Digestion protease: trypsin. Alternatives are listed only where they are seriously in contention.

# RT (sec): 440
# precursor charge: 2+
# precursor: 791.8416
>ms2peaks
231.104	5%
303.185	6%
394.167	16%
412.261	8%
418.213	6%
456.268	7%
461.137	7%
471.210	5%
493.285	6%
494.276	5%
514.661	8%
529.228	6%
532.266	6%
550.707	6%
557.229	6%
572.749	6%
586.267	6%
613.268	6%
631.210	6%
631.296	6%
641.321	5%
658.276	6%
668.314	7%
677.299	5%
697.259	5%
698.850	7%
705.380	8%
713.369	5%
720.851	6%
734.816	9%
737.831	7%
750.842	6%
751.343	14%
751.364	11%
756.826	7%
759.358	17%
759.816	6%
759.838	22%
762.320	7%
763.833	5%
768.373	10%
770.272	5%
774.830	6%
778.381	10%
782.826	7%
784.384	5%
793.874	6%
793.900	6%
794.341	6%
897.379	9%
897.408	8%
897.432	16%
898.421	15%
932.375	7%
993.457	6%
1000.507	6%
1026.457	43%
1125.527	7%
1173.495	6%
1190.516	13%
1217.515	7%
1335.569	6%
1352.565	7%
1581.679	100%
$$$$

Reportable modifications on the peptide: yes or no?
Yes. Modification entry: oxidation on M8.

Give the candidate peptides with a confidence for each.
TEYYEEQM(+15.99)QAFK (confident)

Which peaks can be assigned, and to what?
y4 (493.285), y6 (768.373), y7 (897.408), y8 (1026.457), y10 (1352.565), b3 (394.167), b4 (557.229), y6-17 (751.343), y9-64 (1125.527), y9-18(2+) (586.267), y10-17 (1335.569), a4 (529.228), p-64(2+) (759.838), p-18(2+) (782.826)

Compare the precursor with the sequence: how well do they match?
Theoretical m/z = 791.8401, thus error = +1.8 ppm.

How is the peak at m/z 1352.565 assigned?
m/z 1352.565 is labelled y10, which refers to the last 10 residues (YYEEQMQAFK), charge 1+.

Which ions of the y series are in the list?
y4, y6, y7, y8 and y10.